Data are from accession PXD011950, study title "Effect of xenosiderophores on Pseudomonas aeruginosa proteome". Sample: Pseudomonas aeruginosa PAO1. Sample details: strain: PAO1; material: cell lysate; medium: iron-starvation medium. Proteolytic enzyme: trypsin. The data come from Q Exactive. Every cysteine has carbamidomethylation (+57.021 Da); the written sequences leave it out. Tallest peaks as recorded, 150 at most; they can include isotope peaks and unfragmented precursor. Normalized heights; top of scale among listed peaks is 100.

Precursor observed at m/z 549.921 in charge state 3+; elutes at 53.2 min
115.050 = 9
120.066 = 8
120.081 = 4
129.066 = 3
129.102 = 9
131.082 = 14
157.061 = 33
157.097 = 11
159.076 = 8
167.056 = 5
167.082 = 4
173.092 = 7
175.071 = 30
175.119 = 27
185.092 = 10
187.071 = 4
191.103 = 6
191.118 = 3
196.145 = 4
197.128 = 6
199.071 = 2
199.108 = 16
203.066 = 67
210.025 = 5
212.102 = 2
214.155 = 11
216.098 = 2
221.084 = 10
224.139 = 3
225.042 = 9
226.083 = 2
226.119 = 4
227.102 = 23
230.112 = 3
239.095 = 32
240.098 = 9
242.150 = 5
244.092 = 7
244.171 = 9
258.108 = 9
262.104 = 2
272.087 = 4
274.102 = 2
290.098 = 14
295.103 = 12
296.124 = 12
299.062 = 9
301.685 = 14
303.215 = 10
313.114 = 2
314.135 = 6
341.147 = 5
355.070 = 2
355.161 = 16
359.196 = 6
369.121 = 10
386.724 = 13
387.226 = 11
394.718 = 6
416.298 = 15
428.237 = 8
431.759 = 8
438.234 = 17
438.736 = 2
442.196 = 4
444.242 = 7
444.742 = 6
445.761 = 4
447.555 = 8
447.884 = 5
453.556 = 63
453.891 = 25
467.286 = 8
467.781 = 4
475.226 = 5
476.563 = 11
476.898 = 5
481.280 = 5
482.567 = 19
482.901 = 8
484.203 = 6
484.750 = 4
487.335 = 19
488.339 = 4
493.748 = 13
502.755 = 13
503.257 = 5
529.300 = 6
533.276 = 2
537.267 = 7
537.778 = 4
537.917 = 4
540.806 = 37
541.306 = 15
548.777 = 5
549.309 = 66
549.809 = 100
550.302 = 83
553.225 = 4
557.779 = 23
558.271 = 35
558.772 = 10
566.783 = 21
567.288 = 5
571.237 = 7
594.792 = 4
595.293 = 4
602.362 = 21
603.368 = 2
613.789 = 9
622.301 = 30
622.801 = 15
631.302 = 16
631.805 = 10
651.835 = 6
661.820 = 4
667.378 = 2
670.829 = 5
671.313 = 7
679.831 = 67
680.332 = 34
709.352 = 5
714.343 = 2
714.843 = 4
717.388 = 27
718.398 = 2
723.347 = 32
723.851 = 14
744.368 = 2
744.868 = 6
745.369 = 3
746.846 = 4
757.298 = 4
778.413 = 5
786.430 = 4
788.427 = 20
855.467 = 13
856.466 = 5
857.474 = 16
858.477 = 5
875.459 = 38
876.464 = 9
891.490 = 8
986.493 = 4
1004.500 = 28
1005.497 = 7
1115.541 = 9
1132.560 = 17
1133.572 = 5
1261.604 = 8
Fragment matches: [(175.119, "y1"), (303.215, "y2"), (416.298, "y3"), (487.335, "y4"), (244.171, "y4^2+"), (602.362, "y5"), (301.685, "y5^2+"), (717.388, "y6"), (359.196, "y6^2+"), (788.427, "y7"), (394.718, "y7^2+"), (875.459, "y8"), (438.234, "y8^2+"), (1004.500, "y9"), (502.755, "y9^2+"), (1132.560, "y10"), (566.783, "y10^2+"), (1261.604, "y11"), (631.302, "y11^2+"), (679.831, "y12^2+"), (453.556, "y12^3+"), (723.347, "y13^2+"), (482.567, "y13^3+"), (203.066, "b2"), (290.098, "b3"), (986.493, "y9-18"), (493.748, "y9-18^2+"), (1115.541, "y10-17"), (557.779, "y10-18^2+"), (558.271, "y10-17^2+"), (622.301, "y11-18^2+"), (670.829, "y12-18^2+"), (671.313, "y12-17^2+"), (714.343, "y13-18^2+"), (272.087, "b3-18"), (175.071, "a2"), (262.104, "a3"), (131.082, "SA-28 internal"), (157.097, "SP-28 internal"), (159.076, "SA internal"), (167.082, "SP-18 internal"), (185.092, "SP internal"), (187.071, "AD internal"), (199.108, "PE-28 internal"), (227.102, "PE internal"), (230.112, "EQ-28 internal"), (240.098, "EQ-18 internal"), (258.108, "EQ internal"), (274.102, "SAD internal"), (296.124, "SPE-18 internal"), (314.135, "SPE internal"), (355.161, "PEQ internal"), (442.196, "SPEQ internal"), (484.203, "PEQE internal"), (571.237, "PEQES internal"), (438.736, "y8^2+ iso1"), (453.891, "y12^3+ iso1"), (482.901, "y13^3+ iso1"), (488.339, "y4 iso1"), (503.257, "y9^2+ iso1"), (558.772, "y10-17^2+ iso1"), (567.288, "y10^2+ iso1"), (603.368, "y5 iso1"), (622.801, "y11-18^2+ iso1"), (631.805, "y11^2+ iso1"), (680.332, "y12^2+ iso1"), (718.398, "y6 iso1"), (723.851, "y13^2+ iso1"), (876.464, "y8 iso1"), (1005.497, "y9 iso1"), (1133.572, "y10 iso1")]
Putative IDs: {"SDSPEQESADDALKR": "very high, 99%"}
PTMs: none
Elemental formula: C65H106N20O30
Calculated monoisotopic mass: 1646.7384 Da
Explained intensity: 58%
Bonds covered: 13 of 14
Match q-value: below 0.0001
From protein: Carbonic anhydrase (PA0102, Q9I730)
Organism: Pseudomonas aeruginosa
Stretches of unproven order: S1-D2